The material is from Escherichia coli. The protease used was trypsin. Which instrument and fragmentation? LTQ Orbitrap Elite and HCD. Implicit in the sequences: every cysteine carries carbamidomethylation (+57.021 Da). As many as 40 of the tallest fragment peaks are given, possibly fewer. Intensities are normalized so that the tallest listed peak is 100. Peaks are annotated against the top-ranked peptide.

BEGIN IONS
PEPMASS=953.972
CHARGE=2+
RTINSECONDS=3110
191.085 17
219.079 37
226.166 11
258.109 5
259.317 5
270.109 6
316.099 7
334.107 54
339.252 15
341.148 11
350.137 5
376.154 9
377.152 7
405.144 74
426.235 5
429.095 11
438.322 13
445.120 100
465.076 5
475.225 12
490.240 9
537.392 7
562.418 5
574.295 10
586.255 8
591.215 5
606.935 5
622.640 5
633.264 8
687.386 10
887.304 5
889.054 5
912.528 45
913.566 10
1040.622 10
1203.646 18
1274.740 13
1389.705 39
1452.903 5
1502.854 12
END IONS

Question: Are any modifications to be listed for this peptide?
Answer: Yes. Reportable: oxidation on M1 and a heavy SILAC label on K17.

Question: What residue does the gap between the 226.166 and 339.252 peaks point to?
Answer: The spacing comes out at 113.086. That corresponds to leucine or isoleucine (L/I), residue mass 113.084.

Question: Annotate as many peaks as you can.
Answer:
  226.166 y2
  339.252 y3
  438.322 y4
  537.392 y5
  912.528 y8
  1203.646 y10
  1389.705 y12
  219.079 b2
  334.107 b3
  405.144 b4
  633.264 b6
  270.109 b3-CH4SO
  316.099 b3-H2O
  341.148 b4-CH4SO
  191.085 a2
  377.152 a4
  258.109 ADA internal
  350.137 DAY internal
  376.154 PDY internal

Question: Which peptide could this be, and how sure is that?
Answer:
1. M[+15.9949]ADAIDAYQPDYVVLAK[+8.0142]	0.99

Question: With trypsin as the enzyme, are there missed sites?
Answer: None present.

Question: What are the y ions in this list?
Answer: y2, y3, y4, y5, y8, y10 and y12.